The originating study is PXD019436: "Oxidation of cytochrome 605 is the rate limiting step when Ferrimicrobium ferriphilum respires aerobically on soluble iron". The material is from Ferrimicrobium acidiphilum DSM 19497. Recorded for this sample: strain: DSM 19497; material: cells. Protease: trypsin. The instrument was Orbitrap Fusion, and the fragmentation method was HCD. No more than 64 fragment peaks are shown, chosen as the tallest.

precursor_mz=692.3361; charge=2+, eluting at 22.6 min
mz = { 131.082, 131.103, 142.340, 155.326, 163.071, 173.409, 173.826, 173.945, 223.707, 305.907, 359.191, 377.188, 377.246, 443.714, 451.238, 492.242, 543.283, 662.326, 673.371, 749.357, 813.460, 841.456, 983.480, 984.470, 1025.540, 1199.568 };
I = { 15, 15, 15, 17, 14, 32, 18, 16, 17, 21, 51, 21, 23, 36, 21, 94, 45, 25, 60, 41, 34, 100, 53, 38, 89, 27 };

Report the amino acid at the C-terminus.
That is arginine (R).

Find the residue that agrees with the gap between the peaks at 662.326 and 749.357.
Taking the difference yields 87.031, in agreement with serine (S), residue mass 87.032.

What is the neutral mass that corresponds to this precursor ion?
1382.658 Da, calculated as (m/z − 1.00728) × 2.

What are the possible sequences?
LATDPHSPNEFR (prob. 99%)

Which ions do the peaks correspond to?
- 443.714: y(7)^2
- 451.238: y(3)
- 492.242: y(8)^2
- 662.326: y(5)
- 749.357: y(6)
- 983.480: y(8)
- 1199.568: y(10)

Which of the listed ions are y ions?
y3, y5, y6, y7, y8 and y10.

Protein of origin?
Neutral endopeptidase (pepO, A0A0D8FS07), residues 610 to 621.